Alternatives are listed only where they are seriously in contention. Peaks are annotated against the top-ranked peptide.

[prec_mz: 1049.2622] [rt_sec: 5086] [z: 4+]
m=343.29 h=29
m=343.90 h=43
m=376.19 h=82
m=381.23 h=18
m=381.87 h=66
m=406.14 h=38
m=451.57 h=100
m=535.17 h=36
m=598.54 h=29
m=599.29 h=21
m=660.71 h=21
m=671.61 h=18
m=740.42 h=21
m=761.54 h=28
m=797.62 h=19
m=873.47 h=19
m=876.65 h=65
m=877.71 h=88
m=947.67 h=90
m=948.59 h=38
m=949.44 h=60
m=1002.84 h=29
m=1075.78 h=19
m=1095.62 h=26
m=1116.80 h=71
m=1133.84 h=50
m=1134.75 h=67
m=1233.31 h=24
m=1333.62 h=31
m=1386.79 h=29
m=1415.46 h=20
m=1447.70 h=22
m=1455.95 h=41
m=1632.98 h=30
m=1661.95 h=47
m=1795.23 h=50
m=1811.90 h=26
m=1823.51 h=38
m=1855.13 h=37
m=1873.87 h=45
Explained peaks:
451.57 → y1
598.54 → y2
761.54 → y3
381.23 → y3^2+
876.65 → y4
947.67 → y5
1133.84 → y7
1661.95 → b12
1116.80 → y7-17
948.59 → y5 isotope
Putative peptide: [+304.2054]-HDSEQDNSDNNTIFVQGLGENVTIESVADYFK[+304.2054] (confidence 60%)
Neutral mass: 4193.020 Da

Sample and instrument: The sample is from Rattus rattus. Rat INS-1E insulinoma cells were treated with palmitate or thapsigargin over a time course (0, 4, 16, 24 h) in biological duplicate, each set labelled with iTRAQ 8-plex. The study maps the beta-cell proteome response to lipotoxicity and ER stress. Conditions of this sample: material: INS-1E insulinoma cells; strain: INS-1E. Enzyme used for proteolysis: trypsin. Which instrument and fragmentation? LTQ Orbitrap Velos and CID. The fragment scans are low resolution (about ±0.5 m/z).